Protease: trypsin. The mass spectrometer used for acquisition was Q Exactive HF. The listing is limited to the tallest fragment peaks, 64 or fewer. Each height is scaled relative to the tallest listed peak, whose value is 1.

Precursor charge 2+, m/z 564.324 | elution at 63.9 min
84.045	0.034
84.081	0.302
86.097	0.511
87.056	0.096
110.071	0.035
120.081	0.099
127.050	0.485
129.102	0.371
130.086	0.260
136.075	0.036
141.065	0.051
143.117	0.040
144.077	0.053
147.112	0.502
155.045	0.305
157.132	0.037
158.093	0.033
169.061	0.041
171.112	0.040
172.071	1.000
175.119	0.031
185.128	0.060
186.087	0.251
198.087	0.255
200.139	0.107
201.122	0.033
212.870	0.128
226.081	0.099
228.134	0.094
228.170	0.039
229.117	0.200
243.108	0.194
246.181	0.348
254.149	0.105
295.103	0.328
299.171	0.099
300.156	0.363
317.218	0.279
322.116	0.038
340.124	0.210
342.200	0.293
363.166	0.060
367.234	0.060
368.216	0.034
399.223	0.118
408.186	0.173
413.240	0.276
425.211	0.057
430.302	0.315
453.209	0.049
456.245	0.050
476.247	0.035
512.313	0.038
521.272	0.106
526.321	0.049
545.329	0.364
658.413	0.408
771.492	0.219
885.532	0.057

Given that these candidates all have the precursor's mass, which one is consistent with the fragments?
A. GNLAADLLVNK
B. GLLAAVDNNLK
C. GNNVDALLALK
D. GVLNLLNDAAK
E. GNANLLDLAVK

Answer: E, GNANLLDLAVK.

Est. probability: 0.99
Ion assignments: 84.081 immonium K-NH3, 86.097 immonium L/I, 87.056 immonium N, 129.102 y1-H2O, 130.086 y1-NH3, 143.117 AV-CO internal, 144.077 a2, 147.112 y1, 155.045 b2-NH3, 157.132 LA-CO internal, 158.093 NA-CO internal, 171.112 AV internal, 172.071 b2, 185.128 LA internal, 186.087 NA internal, 200.139 NL-CO internal, 201.122 LD-CO internal, 226.081 b3-NH3, 228.134 NL internal, 228.170 y2-H2O, 229.117 LD internal, 243.108 b3, 246.181 y2, 299.171 ANL internal, 300.156 DLA internal, 317.218 y3, 340.124 b4-NH3, 342.200 LLD internal, 399.223 DLAV internal, 413.240 LDLA internal, 430.302 y4, 453.209 b5-NH3, 456.245 NLLD internal, 545.329 y5, 658.413 y6, 771.492 y7, 885.532 y8